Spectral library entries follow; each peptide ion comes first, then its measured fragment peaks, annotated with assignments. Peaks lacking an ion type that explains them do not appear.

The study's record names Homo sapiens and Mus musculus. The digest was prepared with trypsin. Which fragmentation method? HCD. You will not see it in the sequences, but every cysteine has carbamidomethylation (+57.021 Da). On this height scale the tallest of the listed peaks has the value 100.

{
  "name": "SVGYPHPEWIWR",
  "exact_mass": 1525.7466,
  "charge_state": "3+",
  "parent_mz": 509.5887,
  "mz_array": [110.071,136.076,159.113,175.119,187.108,207.124,227.103,235.118,318.146,443.733,455.203,503.252,512.261,560.788,660.362,670.833,789.412,886.456,1023.511,1120.566],
  "intensity_array": [7,11,100,8,11,15,3,32,3,3,5,5,7,13,6,15,4,87,8,8],
  "annotation": ["H immonium","Y immonium","a2","y1","b2","int PH-CO","int PE","int PH","int GYP","y6(2+)","int GYPH","y7-H2O(2+)","y7(2+)","y8(2+)","y4","y10(2+)","y5","y6","y7","y8"]
}
Est. probability: 0.98

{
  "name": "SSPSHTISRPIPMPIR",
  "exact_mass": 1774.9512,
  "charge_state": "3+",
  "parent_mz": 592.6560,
  "mz_array": [110.071,147.076,175.071,175.119,533.813,534.636,563.648,563.980,590.356,640.878,709.407,743.919,752.926,792.444,792.934,801.451,823.484],
  "intensity_array": [31,34,17,21,10,98,15,18,17,54,36,9,57,6,11,100,11],
  "annotation": ["H immonium","a2","b2","y1","y9(2+)","y14(3+)","y15(3+)","y15(3+) iso1","y10(2+)","y11(2+)","y12(2+)","y13-H2O(2+)","y13(2+)","y14-H2O(2+)","y14-NH3(2+)","y14(2+)","y7"]
}
Est. probability: 0.99

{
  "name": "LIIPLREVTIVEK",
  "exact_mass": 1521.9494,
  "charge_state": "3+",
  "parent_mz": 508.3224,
  "mz_array": [129.102,130.086,147.112,173.128,199.180,201.124,215.140,227.175,229.119,258.144,276.155,375.222,395.239,543.828,583.352,583.844,592.354,640.389,648.897,696.402,705.440,1035.646],
  "intensity_array": [27,17,38,4,100,5,4,48,3,20,18,7,5,3,3,6,81,3,71,5,14,3],
  "annotation": ["y1-H2O","y1-NH3","y1","int VT-CO","a2","int VT","int TI","b2","int EV","y2-H2O","y2","y3","y10(3+)","y9(2+)","y10-H2O(2+)","y10-NH3(2+)","y10(2+)","y11-NH3(2+)","y11(2+)","int PLREVT","y12(2+)","b9"]
}
Est. probability: 0.99

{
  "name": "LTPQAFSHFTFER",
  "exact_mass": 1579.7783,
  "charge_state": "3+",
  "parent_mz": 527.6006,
  "mz_array": [110.071,120.081,175.119,187.143,197.129,215.139,226.119,297.157,418.707,451.230,552.279,571.273,626.296,626.797,683.827,699.347,923.442,1070.507],
  "intensity_array": [100,79,52,62,17,38,52,25,17,16,33,32,23,53,35,53,27,30],
  "annotation": ["H immonium","F immonium","y1","a2","b2-H2O","b2","y3(2+)","int PQA","y6(2+)","y3","y4","y9(2+)","y10-H2O(2+)","y10-NH3(2+)","y11(2+)","y5","y7","y8"]
}
Est. probability: 0.99